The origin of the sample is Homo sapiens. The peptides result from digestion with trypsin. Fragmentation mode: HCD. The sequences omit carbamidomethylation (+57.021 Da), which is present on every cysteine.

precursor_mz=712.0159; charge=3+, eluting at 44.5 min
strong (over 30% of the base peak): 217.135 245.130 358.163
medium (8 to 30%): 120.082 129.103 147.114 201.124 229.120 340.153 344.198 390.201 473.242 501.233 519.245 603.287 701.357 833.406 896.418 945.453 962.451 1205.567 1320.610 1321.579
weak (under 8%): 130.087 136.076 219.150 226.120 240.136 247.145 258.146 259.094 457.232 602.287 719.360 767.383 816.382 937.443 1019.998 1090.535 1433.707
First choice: PFVEEVIDN(+0.98)KENSLENEK
Posterior probability: 0.99
Modified residues: deamidation on N9
Elemental formula: C92H144N22O36
Calculated monoisotopic mass: 2133.0114 Da
Error: +6.8 ppm
Intensity explained: 90%
From protein: Glomulin (GLMN, Q92990)
Organism: Homo sapiens
Stretches of unproven order: P1-F2, S13-L14, N16-E17
Peak identities: 120.082 is Imm-F | 129.103 is y1-H2O | 130.087 is y1-NH3 | 147.114 is y1 | 201.124 is int. SL | 217.135 is a2 | 219.150 is int. FV-CO | 229.120 is int. VE | 245.130 is b2 | 247.145 is int. FV | 258.146 is y2-H2O | 259.094 is int. EE | 340.153 is int. VEE-H2O | 344.198 is b3 | 358.163 is int. VEE | 390.201 is y3 | 457.232 is int. VEEV | 473.242 is b4 | 501.233 is y4-H2O | 519.245 is y4 | 602.287 is b5 | 603.287 is y10^2+ | 701.357 is b6 | 719.360 is y6 | 816.382 is y7-NH3 | 833.406 is y7 | 945.453 is y16^2+ | 962.451 is y8 | 1090.535 is y9 | 1205.567 is y10 | 1320.610 is y11